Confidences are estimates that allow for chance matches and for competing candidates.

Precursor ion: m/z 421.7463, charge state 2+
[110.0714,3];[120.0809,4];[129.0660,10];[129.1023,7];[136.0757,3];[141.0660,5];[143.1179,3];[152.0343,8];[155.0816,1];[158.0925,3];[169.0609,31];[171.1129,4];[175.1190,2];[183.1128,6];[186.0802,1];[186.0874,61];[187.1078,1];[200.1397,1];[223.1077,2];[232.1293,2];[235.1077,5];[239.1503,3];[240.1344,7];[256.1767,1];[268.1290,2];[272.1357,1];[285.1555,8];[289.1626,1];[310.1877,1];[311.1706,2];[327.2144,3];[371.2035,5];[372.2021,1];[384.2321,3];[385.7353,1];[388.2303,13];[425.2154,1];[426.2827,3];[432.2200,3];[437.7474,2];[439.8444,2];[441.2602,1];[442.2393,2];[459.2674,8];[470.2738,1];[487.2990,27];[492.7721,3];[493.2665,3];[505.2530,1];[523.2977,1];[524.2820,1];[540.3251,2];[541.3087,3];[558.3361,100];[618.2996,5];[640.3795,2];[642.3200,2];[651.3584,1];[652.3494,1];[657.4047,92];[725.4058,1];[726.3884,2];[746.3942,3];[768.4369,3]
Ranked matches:
1. GQVAVRNV	99%
Theoretical neutral mass: 841.4770 Da
Backbone bonds with an ion: 6 of 7
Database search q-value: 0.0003
Source protein: U3 small nucleolar RNA-associated protein 25 homolog (UTP25, Q68CQ4)
Taxon: Homo sapiens
Observed mass: 841.478 Da
Order taken from the database: G1-Q2
Peak annotations: 143.1179 -> int. VA-CO; 158.0925 -> a2; 169.0609 -> b2-NH3; 171.1129 -> int. VA; 186.0874 -> b2; 232.1293 -> y2; 256.1767 -> int. VR; 268.1290 -> b3-NH3; 285.1555 -> b3; 327.2144 -> int. AVR; 371.2035 -> y3-NH3; 388.2303 -> y3; 426.2827 -> int. VAVR; 441.2602 -> int. AVRN; 470.2738 -> y4-NH3; 487.2990 -> y4; 541.3087 -> y5-NH3; 558.3361 -> y5; 640.3795 -> y6-NH3; 657.4047 -> y6; 725.4058 -> b7; 768.4369 -> y7-NH3

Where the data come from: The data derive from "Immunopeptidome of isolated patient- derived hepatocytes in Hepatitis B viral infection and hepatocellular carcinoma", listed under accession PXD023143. The sample material stems from Homo sapiens. Recorded for this sample: extract: HLA-I bound peptides (immunoprecipitation). No protease was added before measurement. Tandem mass spectra were obtained on Orbitrap Fusion Lumos by means of HCD fragmentation.